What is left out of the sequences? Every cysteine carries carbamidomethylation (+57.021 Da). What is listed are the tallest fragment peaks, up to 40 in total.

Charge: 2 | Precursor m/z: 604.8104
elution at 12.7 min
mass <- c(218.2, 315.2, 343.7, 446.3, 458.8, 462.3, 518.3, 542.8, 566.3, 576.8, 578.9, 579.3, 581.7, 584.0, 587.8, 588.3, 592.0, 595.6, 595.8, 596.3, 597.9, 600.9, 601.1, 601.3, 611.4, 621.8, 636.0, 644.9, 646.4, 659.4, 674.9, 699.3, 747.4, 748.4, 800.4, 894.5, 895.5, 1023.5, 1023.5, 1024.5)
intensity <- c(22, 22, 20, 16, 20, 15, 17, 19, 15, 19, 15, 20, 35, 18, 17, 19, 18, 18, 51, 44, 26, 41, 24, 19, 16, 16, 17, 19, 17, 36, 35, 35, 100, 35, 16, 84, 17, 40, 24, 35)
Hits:
* GKEFTEAVEAK [0.99]
Modified residues: none; Chemical formula: C53H85N13O19; Calculated mass: 1207.6085 Da; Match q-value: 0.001; Protein: Prohibitin 1 (PHB1, P35232); Position in protein: 176-186; Organism: Homo sapiens; Neutral mass: 1207.606 Da; Termini: one end was not made by the enzyme
Ion assignments:
218.2 → y2
315.2 → b3
446.3 → y4
462.3 → b4
595.8 → prec-H2O++
646.4 → y6
747.4 → y7
748.4 → y7 M+1
894.5 → y8
895.5 → y8 M+1
1023.5 → y9

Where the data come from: Organism(s): Homo sapiens. Conditions of this sample: material: neural retina; clinical group: healthy (no visual impairment). Digested with chymotrypsin. Data acquired on timsTOF Pro 2. Fragment tolerance: 0.5 m/z.